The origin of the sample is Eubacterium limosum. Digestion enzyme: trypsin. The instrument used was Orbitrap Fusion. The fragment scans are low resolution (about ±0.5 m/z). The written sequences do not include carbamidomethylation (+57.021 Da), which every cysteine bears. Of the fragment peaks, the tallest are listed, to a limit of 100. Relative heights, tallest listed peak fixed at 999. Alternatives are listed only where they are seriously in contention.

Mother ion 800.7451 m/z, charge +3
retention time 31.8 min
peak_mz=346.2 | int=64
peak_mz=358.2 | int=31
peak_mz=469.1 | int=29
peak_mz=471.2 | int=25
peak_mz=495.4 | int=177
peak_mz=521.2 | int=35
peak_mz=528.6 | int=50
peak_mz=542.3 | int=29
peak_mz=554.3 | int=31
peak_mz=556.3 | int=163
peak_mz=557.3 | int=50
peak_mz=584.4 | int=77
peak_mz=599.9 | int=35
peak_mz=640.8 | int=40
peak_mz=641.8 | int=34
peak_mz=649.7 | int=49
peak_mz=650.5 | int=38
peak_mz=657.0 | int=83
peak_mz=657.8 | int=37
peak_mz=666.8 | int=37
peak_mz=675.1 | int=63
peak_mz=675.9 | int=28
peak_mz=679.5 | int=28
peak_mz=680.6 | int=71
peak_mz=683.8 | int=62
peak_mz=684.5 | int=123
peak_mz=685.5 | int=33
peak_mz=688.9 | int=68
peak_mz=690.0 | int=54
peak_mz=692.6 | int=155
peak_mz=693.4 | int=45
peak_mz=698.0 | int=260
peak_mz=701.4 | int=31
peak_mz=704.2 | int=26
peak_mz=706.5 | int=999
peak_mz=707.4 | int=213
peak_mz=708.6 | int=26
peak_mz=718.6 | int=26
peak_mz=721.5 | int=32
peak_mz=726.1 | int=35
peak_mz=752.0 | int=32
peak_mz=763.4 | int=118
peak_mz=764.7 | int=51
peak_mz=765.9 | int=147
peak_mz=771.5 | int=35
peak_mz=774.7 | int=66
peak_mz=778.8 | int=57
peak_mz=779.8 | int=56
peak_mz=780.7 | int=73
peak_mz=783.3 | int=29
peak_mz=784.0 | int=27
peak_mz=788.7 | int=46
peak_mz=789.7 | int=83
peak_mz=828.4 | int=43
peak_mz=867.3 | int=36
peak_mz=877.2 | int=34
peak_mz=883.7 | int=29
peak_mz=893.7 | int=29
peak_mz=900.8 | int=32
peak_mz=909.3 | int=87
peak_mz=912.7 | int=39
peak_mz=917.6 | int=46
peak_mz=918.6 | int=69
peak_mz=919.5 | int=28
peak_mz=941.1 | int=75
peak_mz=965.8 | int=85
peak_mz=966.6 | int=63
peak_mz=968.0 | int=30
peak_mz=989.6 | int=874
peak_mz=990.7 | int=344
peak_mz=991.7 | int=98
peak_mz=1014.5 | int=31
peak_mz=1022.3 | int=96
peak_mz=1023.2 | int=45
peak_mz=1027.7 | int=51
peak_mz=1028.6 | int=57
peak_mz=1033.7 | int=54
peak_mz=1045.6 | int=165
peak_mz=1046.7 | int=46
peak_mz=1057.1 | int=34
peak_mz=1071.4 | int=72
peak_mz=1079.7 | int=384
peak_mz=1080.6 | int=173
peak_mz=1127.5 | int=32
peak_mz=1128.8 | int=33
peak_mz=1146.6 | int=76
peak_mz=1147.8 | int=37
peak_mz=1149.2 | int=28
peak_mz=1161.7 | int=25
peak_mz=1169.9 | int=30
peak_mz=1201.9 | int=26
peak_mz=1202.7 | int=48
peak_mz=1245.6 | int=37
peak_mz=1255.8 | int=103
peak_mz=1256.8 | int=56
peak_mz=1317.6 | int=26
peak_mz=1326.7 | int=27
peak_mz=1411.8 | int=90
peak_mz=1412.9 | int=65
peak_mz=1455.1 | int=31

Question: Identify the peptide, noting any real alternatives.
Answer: NKDIITNHFDNVPELEFNLK - 99%

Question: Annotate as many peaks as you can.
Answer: 358.2: b3 | 471.2: b4 | 495.4: y8 2+ | 556.3: a5 | 584.4: b5 | 657.0: b11 2+ | 706.5: b12 2+ | 763.4: y6 | 909.3: y15 2+ | 965.8: y16 2+ | 989.6: y8 | 990.7: y8 isotope | 1022.3: y17 2+ | 1079.7: y18 2+ | 1202.7: y10 | 1317.6: y11 | 1411.8: b12 | 1412.9: b12 isotope

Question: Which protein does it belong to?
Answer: UTP--glucose-1-phosphate uridylyltransferase (B2M23_05960, A0AAC9W2P6), residues 59 to 78 (other genes whose proteins hold it: 1).

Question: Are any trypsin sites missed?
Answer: 1; cleavage was missed after K2.

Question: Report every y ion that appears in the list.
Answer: y6, y8, y10, y11, y15, y16, y17 and y18.